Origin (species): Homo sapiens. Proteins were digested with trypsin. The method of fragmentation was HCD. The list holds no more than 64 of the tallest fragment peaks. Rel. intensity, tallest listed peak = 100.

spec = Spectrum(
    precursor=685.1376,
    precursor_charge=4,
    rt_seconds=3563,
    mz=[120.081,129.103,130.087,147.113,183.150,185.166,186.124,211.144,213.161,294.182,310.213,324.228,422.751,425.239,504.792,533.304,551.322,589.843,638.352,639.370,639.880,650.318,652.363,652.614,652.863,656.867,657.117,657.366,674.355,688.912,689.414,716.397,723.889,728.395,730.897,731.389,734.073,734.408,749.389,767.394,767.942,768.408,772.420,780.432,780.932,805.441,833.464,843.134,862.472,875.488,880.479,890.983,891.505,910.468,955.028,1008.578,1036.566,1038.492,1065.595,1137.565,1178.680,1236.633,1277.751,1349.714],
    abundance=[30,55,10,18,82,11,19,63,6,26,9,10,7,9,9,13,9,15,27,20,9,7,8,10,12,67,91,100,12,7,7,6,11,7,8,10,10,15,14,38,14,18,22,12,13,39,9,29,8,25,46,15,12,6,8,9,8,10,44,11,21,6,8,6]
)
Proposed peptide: LPIVDKYKDMGTVVLGKLESGSIFK [99%]
Chemical formula: C126H209N29O36S | Calculated monoisotopic mass: 2736.5136 Da | Error: +2.8 ppm | Explained intensity: 87% | Protein match: Eukaryotic peptide chain release factor GTP-binding subunit ERF3B (GSPT2, Q8IYD1) | Protein positions: 433-457 | Protein's organism: Homo sapiens
Identified fragments:
147.113  y1
294.182  y2
551.322  y5
638.352  y6
767.394  y7
880.479  y8
1008.578  y9
504.792  y9 2+
1065.595  y10
533.304  y10 2+
1178.680  y11
589.843  y11 2+
1277.751  y12
639.370  y12 2+
688.912  y13 2+
767.942  y15 2+
833.464  y16 2+
890.983  y17 2+
955.028  y18 2+
1036.566  y19 2+
734.073  y20 3+
772.420  y21 3+
805.441  y22 3+
843.134  y23 3+
875.488  y24 3+
656.867  y24 4+
211.144  b2
324.228  b3
730.897  b13 2+
780.432  b14 2+
129.103  y1-H2O
130.087  y1-NH3
749.389  y7-H2O
862.472  y8-H2O
183.150  a2
185.166  int. IV-CO
186.124  int. GK
213.161  int. IV
310.213  int. PIV
425.239  int. PIVD
716.397  int. PIVDKY
120.081  Imm-F
657.117  y24 4+ iso1
657.366  y24 4+ iso2
689.414  y13 2+ iso1
734.408  y20 3+ iso1
780.932  b14 2+ iso1